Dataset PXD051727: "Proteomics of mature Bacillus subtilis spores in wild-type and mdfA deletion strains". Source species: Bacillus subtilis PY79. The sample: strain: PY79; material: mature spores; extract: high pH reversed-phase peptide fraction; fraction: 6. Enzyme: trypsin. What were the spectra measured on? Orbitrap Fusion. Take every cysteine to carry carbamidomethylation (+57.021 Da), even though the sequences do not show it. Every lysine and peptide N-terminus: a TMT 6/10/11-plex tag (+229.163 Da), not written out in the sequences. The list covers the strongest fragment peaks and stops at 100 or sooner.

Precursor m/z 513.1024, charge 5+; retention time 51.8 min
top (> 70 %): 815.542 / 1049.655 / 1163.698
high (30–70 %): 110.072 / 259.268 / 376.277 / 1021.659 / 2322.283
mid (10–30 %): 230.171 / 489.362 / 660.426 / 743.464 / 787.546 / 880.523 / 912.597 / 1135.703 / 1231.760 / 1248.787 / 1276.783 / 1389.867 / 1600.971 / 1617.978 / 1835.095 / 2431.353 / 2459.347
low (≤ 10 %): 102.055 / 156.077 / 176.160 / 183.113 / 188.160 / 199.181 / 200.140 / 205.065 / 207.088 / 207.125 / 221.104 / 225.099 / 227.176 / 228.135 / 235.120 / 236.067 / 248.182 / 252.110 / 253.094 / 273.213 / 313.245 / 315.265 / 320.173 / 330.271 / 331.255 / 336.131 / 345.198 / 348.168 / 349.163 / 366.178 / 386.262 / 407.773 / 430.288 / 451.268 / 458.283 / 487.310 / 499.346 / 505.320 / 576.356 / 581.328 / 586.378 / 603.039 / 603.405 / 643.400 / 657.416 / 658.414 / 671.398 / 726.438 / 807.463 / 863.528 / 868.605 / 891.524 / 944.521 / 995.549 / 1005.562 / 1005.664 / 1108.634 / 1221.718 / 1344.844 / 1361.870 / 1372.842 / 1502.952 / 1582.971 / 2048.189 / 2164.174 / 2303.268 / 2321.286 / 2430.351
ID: DIKPHNILIDHM(+15.99)GNIK, 0.99
Chemical formula: C106[13C]12H196N27[15N]3O30S | Calculated mass: 2560.4768 Da | Explained intensity: 72% | Species: Bacillus subtilis | Measured neutral mass: 2560.476 Da | Order not fixed by the main ion series: none
Labelled peaks:
376.28 y1 +K
489.36 y2 +I
603.41 y3 +N
660.43 y4 +G
807.46 y5 +M(+15.99)
944.52 y6 +H
345.20 b1 +D
458.28 b2 +I
815.54 b3 +K
912.60 b4 +P
1049.66 b5 +H
1163.70 b6 +N
1276.78 b7 +I
1389.87 b8 +L
1502.95 b9 +I
1617.98 b10 +D
586.38 y3-NH3
643.40 y4-NH3
880.52 y6-CH4SO
995.55 y7-CH4SO
1108.63 y8-CH4SO
1221.72 y9-CH4SO
1372.84 b8-NH3
743.46 b9-NH3^2
430.29 a2
787.55 a3
1021.66 a5
1135.70 a6
1248.79 a7
1361.87 a8
199.18 IL-CO internal
200.14 NI-CO internal
205.07 M(+15.99)G internal
207.13 PH-CO internal
225.10 DH-CO internal
227.18 IL internal
228.14 NI internal
235.12 PH internal
252.11 HN internal
253.09 DH internal
349.16 PHN internal
366.18 IDH internal
110.07 immonium H
230.17 tag ion